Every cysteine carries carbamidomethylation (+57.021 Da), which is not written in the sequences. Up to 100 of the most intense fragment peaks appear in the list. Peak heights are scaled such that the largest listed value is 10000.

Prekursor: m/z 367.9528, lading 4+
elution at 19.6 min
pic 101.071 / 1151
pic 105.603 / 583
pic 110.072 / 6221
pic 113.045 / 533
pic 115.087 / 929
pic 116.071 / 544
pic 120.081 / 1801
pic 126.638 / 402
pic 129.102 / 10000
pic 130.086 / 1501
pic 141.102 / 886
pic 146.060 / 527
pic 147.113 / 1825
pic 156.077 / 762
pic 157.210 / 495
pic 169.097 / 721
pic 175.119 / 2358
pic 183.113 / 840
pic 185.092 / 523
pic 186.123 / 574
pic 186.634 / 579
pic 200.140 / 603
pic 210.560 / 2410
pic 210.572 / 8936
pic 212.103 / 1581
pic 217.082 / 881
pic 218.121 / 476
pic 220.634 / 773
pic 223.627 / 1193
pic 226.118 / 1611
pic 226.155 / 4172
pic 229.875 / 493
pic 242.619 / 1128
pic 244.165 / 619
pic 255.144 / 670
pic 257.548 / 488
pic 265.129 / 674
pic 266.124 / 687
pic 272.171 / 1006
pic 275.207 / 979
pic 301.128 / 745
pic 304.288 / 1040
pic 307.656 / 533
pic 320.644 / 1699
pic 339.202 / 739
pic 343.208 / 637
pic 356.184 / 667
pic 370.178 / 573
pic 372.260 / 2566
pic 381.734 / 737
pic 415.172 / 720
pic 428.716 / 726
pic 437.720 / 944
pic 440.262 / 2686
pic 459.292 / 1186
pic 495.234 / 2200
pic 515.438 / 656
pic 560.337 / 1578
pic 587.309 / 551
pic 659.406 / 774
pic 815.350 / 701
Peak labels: y1-H2O at 129.10 | Imm-H at 110.07 | y3 at 372.26 | y1 at 147.11 | y5 at 560.34 | y1-NH3 at 130.09 | y4 at 459.29 | Imm-Q at 101.07 | y2 at 275.21 | a2 at 141.10 | y6 at 659.41 | b2 at 169.10 | int(NYH) at 415.17 | b3-H2O at 265.13 | a3 at 255.14 | y3++ at 186.63
Proposed peptide: APNYHQVVTSPKK
Conf.: 0.99
Modifications: none
Precursor error: -0.9 ppm
Explained intensity: 37%
Cleavages seen: 7 of 12
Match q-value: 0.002
Residues the ladder does not order: A1-P2, N3-V7

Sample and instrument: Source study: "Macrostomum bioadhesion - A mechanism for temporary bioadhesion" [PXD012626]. Organism(s): Macrostomum lignano. The sample: strain: DV1. The proteins were cleaved with trypsin. Mass spectrometer Q Exactive, fragmentation HCD.